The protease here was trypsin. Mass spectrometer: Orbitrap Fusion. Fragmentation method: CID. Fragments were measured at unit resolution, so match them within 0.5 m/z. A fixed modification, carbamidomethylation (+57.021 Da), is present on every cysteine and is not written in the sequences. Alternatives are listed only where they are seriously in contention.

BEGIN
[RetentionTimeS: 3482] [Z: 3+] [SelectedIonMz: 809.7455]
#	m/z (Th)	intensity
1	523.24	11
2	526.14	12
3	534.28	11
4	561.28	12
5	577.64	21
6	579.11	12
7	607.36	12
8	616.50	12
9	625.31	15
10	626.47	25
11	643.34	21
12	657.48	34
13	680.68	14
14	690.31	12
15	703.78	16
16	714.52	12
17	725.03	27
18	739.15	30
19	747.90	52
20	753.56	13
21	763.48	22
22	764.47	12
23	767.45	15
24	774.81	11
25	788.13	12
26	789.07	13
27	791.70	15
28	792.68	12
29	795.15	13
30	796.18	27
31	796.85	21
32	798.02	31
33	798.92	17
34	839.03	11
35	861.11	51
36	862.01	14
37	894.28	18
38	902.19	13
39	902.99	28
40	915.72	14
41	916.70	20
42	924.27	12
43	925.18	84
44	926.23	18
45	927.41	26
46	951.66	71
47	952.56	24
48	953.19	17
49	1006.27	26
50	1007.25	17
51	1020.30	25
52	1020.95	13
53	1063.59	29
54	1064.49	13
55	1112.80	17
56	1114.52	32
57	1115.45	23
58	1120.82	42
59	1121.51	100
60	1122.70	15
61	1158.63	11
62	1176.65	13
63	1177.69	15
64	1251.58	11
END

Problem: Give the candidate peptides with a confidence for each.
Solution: DATTHVLTHSLHYGMGVFEGVR (prob. 99%)

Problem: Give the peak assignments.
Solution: 526.14 b5; 607.36 y5; 625.31 b6; 626.47 y11^2; 657.48 b12^2; 739.15 b13^2; 747.90 y20^3; 763.48 y7; 764.47 y7 iso1; 767.45 b14^2; 795.15 y14^2; 902.19 y16^2 or b17-H2O^2; 951.66 y9 or y17^2; 1020.30 y18^2; 1063.59 b10; 1064.49 b10 iso1; 1114.52 y10; 1115.45 y10 iso1; 1121.51 y20^2; 1176.65 b11; 1251.58 y11

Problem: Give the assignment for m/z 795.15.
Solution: The ion at m/z 795.15 is y14^2, corresponding to the last 14 residues (HSLHYGMGVFEGVR), charge 2+.